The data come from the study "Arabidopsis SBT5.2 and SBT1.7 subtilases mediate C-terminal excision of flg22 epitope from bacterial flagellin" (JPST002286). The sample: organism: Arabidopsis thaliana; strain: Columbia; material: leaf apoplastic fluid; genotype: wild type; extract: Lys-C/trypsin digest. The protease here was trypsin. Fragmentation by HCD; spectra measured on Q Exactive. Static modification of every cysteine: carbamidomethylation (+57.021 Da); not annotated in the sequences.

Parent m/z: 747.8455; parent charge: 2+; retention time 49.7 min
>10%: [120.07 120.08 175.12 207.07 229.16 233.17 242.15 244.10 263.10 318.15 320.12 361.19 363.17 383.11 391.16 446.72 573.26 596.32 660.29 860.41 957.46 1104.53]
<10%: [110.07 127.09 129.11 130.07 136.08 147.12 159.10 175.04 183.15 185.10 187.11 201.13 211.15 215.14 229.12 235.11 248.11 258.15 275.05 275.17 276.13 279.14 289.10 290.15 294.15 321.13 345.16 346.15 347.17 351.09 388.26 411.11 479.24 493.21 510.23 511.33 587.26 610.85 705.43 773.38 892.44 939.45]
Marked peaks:
* 263.10 = b2
* 276.13 = int. GAF
* 320.12 = b3
* 347.17 = y3
* 363.17 = a4
* 391.16 = b4
* 479.24 = y9²⁺
* 573.26 = y5
* 660.29 = y6
* 773.38 = y7
* 860.41 = y8
* 939.45 = y9-H2O
* 957.46 = y9
* 1104.53 = y10
Best match: FDGAFPSISPEGDR (0.99)
Modifications: none; Formula: C66H95N17O23; Error: -1.5 ppm; Bond coverage: 9 of 13; Protein: (thale cress) hypothetical protein (At1g21670, A0A178WNC1); Residues: 398-411; Precursor neutral mass: 1493.676 Da; Order not shown by the fragments: F1-D2, P10-E11, G12-R14